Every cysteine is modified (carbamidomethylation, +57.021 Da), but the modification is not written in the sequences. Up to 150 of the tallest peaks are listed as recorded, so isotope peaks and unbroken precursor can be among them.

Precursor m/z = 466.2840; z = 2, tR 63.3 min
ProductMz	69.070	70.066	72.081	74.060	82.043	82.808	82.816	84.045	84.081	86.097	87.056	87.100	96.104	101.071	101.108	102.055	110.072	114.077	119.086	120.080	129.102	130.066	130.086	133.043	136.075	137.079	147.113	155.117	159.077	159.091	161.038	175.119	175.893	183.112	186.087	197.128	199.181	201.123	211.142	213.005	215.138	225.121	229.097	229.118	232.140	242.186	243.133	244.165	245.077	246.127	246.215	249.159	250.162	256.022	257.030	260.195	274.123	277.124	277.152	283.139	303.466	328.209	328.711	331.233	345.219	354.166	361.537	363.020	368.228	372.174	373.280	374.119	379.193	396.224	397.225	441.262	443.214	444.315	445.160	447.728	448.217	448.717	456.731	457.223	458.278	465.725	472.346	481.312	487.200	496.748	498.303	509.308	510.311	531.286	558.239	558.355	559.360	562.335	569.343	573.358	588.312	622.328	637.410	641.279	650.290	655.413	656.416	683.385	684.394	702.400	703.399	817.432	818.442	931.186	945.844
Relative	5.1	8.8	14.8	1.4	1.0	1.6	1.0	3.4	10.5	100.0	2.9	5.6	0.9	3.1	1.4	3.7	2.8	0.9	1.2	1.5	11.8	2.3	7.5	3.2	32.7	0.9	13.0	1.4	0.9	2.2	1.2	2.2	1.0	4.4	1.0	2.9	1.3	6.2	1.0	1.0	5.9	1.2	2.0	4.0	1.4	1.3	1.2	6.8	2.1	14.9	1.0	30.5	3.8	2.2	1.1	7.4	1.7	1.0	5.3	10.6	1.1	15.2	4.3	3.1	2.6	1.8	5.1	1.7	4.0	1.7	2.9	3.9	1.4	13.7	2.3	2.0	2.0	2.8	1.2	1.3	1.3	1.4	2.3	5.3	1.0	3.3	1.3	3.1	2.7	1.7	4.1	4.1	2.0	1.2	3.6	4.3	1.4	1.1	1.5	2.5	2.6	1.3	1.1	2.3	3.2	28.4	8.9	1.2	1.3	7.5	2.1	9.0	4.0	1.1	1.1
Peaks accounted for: 70.07 [P immonium] | 84.05 [Q-17 immonium] | 84.08 [K-17 immonium] | 86.10 [L/I immonium] | 87.10 [L/I immonium 13C] | 101.07 [Q immonium] | 101.11 [K immonium] | 129.10 [y1-18] | 130.09 [y1-17] | 136.08 [Y immonium] | 137.08 [Y immonium 13C] | 147.11 [y1] | 186.09 [internal-GQ] | 242.19 [y2-18] | 249.16 [a2] | 250.16 [a2 13C] | 260.20 [y2] | 277.15 [b2] | 283.14 [internal-PGQ] | 328.21 [y6^2] | 328.71 [y6^2 13C] | 373.28 [y3] | 396.22 [internal-PGQI] | 397.23 [internal-PGQI 13C] | 509.31 [internal-PGQII] | 510.31 [internal-PGQII 13C] | 558.36 [y5] | 559.36 [y5 13C] | 655.41 [y6] | 656.42 [y6 13C]
Best hit: IYPGQIIK
P(correct): 0.98
Mods: none
Chemical formula: C45H74N10O11
Monoisotopic mass: 930.5539 Da
Error: -0.4 ppm
Intensity explained: 60%
Bonds covered: 5 of 7
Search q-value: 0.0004
Protein: Peptidoglycan binding protein (BATR1942_06720, A0ABN3Z9L0)
Taxon: Bacillus atrophaeus
Observed mass: 930.553 Da
Residues the ladder does not order: I1-Y2, G4-Q5
Further peaks fit a co-eluting peptide: IDEELALK/2 at m/z 465.76, with 229.12 [b2] | 331.23 [y3] | 444.32 [y4] | 487.20 [b4] | 573.36 [y5] | 702.40 [y6] | 817.43 [y7]

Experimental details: Organism: Bacillus atrophaeus ATCC 9372. Conditions of this sample: strain: ATCC 9372; material: spores; extract: SDS-PAGE single band, trypsin digest. The sample was digested using trypsin. Instrument: Q Exactive HF.